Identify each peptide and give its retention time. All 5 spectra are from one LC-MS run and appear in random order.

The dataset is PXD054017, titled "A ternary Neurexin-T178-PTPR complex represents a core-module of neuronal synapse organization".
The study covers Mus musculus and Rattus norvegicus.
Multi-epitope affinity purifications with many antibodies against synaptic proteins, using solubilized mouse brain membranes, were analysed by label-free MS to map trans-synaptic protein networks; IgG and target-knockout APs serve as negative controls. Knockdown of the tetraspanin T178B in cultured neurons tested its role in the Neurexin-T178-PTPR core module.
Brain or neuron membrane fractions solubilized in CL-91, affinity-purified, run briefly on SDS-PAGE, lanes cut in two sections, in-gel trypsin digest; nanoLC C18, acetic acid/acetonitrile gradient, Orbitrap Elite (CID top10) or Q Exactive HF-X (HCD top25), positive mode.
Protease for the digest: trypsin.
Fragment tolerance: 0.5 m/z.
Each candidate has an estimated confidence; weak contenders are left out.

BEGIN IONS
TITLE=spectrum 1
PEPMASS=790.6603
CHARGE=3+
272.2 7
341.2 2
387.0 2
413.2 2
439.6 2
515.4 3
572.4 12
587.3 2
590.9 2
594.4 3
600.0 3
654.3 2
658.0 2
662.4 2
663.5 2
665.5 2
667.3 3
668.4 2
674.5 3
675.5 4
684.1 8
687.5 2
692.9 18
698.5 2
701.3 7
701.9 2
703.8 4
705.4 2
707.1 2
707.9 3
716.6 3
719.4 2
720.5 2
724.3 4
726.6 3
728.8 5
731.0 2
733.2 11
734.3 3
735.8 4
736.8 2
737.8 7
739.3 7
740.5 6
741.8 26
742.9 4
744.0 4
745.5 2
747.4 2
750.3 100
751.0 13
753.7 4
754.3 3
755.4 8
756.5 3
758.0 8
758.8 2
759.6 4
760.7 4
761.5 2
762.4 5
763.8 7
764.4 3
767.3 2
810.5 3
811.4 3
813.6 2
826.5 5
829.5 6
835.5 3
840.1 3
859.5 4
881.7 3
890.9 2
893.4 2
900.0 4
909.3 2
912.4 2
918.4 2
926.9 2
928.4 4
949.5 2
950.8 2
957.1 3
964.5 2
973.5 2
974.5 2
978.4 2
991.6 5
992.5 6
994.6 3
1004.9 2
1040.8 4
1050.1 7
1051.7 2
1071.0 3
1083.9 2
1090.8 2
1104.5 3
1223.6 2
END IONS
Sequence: GATGGSSSSGSGAGSC[Carbamidomethyl]C[Carbamidomethyl]LGAEGGADPR
ID confidence: confident
Peaks accounted for:
ion	m/z
y2	272.2
y5	515.4
y6	572.4
y7	701.3
y9	829.5
y24^2+	1071.0
b13	964.5
y8-NH3	755.4
y8-NH3 13C	756.5
RT: 28.5 min

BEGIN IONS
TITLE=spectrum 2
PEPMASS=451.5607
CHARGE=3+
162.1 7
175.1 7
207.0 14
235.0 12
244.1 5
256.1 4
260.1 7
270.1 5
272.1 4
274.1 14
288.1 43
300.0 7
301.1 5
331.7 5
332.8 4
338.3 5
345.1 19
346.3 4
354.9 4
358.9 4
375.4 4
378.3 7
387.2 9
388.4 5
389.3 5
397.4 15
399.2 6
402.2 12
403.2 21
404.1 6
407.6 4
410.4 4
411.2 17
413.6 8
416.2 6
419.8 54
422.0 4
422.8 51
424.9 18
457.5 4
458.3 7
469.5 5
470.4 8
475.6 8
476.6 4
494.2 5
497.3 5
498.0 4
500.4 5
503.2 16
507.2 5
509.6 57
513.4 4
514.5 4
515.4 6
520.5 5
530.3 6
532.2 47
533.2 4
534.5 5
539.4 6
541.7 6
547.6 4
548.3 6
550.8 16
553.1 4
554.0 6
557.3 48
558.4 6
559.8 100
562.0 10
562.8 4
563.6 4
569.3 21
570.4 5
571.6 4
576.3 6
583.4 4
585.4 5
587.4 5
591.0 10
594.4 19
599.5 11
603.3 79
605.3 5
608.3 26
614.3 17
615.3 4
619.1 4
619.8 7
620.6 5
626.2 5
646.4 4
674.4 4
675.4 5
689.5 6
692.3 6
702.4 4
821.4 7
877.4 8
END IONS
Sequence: FSLKDTEEEVR
ID confidence: confident
Peaks accounted for:
ion	m/z
y1	175.1
y2	274.1
y3	403.2
y4	532.2
y7	877.4
y8^2+	503.2
y9^2+	559.8
y10^2+	603.3
b2	235.0
b6	692.3
b7	821.4
b7^2+	411.2
y9-H2O^2+	550.8
y10-H2O^2+	594.4
b7-H2O^2+	402.2
a2	207.0
y3 13C	404.1
y4 13C	533.2
RT: 41.3 min

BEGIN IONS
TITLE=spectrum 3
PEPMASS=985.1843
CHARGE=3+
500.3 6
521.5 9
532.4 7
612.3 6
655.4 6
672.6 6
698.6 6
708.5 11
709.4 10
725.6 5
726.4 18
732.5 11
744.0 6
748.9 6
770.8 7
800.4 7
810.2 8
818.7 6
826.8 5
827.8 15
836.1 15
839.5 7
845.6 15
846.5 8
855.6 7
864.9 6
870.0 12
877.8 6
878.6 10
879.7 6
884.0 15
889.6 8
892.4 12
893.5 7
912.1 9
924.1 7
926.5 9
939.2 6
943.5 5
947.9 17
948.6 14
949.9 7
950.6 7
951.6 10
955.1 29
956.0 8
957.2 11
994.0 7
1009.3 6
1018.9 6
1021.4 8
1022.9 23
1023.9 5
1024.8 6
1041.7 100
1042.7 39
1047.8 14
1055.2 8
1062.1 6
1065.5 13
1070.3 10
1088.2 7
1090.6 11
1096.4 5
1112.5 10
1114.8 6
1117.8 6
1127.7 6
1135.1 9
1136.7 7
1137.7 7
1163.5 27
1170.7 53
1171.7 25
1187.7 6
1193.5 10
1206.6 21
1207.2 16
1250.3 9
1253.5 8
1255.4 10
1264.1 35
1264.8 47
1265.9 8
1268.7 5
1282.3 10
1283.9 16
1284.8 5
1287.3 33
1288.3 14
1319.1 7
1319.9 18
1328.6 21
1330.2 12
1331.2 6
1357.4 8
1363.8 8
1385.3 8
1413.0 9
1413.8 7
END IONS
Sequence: ANLQDSGEQDELLKEIEPVLSILTGGGK
ID confidence: confident
Peaks accounted for:
ion	m/z
y6	532.4
y8	732.5
y9	845.6
y11	1041.7
y11^2+	521.5
y12	1170.7
y13	1283.9
y14	1413.0
y16^2+	827.8
y20^2+	1070.3
y21^2+	1135.1
y22^2+	1163.5
y23^2+	1206.6
y24^2+	1264.1
y25^2+	1328.6
b9	943.5
b11	1187.7
b15^2+	836.1
b16^2+	892.4
b17^2+	957.2
b19^2+	1055.2
b6-NH3	612.3
b9-NH3 or y10-H2O	926.5
y9 13C	846.5
y11 13C	1042.7
y12 13C	1171.7
y13 13C	1284.8
RT: 84.0 min

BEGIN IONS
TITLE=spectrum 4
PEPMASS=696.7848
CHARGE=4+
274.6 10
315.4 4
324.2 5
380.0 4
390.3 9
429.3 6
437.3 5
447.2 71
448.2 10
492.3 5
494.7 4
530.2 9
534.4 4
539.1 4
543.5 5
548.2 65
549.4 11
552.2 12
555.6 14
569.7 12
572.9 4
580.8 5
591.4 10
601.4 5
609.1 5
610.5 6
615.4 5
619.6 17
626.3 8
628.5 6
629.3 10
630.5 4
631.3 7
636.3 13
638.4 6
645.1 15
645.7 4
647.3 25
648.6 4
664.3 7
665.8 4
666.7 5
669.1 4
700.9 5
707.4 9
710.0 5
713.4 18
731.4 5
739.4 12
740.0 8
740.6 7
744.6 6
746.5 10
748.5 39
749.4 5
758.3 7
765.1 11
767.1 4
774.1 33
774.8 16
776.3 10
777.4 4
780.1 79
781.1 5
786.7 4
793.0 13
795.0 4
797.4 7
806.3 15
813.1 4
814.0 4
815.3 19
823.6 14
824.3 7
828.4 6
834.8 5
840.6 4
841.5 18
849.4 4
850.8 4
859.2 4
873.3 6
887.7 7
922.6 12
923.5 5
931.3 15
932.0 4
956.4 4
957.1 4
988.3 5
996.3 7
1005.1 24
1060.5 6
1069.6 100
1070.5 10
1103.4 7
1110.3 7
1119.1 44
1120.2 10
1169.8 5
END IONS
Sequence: SC[Carbamidomethyl]HDEEDDDGEEEVKSFEVTGSQR
ID confidence: confident
Peaks accounted for:
ion	m/z
y3	390.3
y4	447.2
y5	548.2
y5^2+	274.6
y6	647.3
y7	776.3
y10^2+	569.7
y11^2+	619.6
y13^2+	748.5
y15^2+	841.5
b7	873.3
b8	988.3
b9	1103.4
b9^2+	552.2
b11^2+	645.1
b13^2+	774.1
b14^2+	823.6
b16^2+	931.3
b18^2+	1069.6
b19^2+	1119.1
b19^3+	746.5
b20^3+	780.1
y5-H2O	530.2
y13-H2O^2+	739.4
b16-H2O^2+	922.6
y6-H2O or b5	629.3
b18^3+ or y19-H2O^3+	713.4
b17^2+ or y18-H2O^2+	1005.1
y4 13C	448.2
y5 13C	549.4
y7 13C	777.4
RT: 42.2 min

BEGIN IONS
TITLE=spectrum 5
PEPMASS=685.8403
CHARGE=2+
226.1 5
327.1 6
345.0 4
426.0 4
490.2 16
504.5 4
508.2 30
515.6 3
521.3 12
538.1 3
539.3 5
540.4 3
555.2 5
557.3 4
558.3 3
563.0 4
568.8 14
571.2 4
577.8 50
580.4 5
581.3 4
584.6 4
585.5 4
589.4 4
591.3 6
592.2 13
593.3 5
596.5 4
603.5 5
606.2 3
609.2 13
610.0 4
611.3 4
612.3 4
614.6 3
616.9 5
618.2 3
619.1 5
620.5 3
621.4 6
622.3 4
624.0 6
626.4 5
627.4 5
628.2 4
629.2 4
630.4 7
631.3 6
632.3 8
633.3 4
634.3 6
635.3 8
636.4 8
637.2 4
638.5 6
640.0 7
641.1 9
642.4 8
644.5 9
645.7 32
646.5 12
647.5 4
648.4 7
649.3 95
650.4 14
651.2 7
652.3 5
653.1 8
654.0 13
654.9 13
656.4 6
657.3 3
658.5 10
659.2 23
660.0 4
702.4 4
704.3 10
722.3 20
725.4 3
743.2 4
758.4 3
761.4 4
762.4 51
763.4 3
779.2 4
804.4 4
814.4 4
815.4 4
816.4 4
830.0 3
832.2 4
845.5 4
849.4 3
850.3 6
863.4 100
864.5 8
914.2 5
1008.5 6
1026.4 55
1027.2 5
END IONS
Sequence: TDKYTLGAC[Carbamidomethyl]SVR
ID confidence: confident
Peaks accounted for:
ion	m/z
y4	521.3
y6	649.3
y7	762.4
y8	863.4
y9	1026.4
y10^2+	577.8
b4	508.2
b5	609.2
b6	722.3
b8	850.3
y10-H2O^2+	568.8
b3-H2O	327.1
b4-H2O	490.2
b5-H2O	591.3
b6-H2O	704.3
b7-H2O	761.4
y5 or b5-NH3	592.2
b5 13C	610.0
y6 13C	650.4
y7 13C	763.4
y8 13C	864.5
RT: 32.2 min